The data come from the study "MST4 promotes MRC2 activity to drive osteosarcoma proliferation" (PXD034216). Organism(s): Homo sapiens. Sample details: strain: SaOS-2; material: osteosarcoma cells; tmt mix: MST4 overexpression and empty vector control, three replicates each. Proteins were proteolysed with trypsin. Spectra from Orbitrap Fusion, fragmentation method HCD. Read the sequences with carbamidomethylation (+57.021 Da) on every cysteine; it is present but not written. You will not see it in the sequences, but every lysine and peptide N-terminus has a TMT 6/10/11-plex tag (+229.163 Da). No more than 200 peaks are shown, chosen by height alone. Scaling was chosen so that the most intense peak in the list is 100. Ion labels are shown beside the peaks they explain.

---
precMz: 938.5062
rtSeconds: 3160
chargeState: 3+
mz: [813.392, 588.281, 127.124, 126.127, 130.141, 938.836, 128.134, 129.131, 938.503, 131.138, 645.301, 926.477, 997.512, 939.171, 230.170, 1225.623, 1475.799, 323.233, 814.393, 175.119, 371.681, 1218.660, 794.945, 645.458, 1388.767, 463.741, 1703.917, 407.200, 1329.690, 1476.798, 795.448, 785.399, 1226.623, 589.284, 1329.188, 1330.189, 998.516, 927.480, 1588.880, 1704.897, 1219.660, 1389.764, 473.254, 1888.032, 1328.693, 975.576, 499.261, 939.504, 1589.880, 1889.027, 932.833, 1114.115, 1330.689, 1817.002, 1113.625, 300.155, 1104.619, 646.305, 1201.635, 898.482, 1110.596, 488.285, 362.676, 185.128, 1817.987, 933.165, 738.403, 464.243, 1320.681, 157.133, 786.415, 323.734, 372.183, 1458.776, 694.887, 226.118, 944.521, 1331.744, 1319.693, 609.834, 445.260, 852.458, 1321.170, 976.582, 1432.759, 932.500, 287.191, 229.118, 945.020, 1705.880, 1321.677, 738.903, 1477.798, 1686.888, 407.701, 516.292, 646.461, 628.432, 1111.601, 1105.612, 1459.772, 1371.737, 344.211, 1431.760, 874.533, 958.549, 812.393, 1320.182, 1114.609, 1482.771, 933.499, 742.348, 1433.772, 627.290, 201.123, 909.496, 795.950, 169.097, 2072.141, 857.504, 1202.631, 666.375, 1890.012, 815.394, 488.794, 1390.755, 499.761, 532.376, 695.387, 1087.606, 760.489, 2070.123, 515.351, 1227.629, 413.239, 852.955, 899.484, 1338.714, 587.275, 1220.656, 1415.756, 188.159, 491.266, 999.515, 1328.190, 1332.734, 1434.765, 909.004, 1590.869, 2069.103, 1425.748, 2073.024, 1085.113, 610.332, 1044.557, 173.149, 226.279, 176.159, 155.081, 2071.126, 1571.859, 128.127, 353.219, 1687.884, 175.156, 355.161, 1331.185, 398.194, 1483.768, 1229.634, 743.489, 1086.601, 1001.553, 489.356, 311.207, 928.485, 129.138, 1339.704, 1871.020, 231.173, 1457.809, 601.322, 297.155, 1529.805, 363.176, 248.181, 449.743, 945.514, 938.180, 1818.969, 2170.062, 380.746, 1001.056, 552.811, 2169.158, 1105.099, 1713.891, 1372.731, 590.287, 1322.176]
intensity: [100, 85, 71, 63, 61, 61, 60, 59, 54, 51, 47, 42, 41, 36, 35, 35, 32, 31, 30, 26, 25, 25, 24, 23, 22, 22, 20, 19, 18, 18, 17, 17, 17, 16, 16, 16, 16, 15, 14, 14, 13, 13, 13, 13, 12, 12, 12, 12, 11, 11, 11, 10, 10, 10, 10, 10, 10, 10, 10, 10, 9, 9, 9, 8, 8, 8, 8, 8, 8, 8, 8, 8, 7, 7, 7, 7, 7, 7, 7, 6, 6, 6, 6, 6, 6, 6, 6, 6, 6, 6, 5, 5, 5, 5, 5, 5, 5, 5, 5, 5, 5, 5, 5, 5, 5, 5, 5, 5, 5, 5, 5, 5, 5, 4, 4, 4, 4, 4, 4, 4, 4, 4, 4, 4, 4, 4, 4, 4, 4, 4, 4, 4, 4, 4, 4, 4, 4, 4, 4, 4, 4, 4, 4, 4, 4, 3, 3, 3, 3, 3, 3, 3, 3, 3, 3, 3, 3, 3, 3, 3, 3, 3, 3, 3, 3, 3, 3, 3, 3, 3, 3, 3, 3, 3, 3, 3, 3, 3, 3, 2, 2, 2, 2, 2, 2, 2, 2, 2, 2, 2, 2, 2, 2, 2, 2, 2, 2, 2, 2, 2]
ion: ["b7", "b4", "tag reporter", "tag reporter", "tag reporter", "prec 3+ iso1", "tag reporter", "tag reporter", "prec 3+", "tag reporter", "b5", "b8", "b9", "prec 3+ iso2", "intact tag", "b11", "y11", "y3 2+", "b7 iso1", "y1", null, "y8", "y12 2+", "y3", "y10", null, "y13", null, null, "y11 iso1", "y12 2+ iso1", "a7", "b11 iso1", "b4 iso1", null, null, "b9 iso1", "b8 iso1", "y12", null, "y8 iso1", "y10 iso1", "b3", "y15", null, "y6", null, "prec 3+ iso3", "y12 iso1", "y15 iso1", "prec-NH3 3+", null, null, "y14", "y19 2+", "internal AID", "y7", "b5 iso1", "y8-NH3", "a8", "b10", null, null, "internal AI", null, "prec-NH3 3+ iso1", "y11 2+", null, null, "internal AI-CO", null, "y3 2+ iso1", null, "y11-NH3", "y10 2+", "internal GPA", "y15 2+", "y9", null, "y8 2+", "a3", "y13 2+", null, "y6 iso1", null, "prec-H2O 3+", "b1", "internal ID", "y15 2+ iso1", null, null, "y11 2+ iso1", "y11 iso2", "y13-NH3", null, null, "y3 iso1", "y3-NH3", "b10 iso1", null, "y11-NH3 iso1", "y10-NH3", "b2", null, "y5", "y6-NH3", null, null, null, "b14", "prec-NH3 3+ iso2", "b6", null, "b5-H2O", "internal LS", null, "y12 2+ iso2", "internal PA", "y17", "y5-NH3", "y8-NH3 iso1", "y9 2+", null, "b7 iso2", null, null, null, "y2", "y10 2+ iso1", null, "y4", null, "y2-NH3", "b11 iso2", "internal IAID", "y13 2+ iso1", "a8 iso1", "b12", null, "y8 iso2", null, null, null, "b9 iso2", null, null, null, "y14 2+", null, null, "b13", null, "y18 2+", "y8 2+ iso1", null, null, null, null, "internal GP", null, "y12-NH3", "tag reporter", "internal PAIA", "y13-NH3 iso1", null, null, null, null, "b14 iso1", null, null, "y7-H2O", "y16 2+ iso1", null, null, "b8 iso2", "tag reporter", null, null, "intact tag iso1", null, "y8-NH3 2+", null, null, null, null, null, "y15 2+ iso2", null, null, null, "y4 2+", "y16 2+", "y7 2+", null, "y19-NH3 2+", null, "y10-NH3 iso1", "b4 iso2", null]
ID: GGEDGPAIAIDLSGINETNDLKR
ID confidence: very strong
Competing matches: none
PTMs: only the fixed ones
Elemental formula: C114[13C]8H203N31[15N]2O42
Calculated mass: 2812.4972 Da
Error: -0.2 ppm
Intensity explained: 80%
Cleavages seen: 22 of 22
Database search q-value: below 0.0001
Taxon: Homo sapiens
Precursor neutral mass: 2812.497 Da
Residues whose order the peaks leave open: none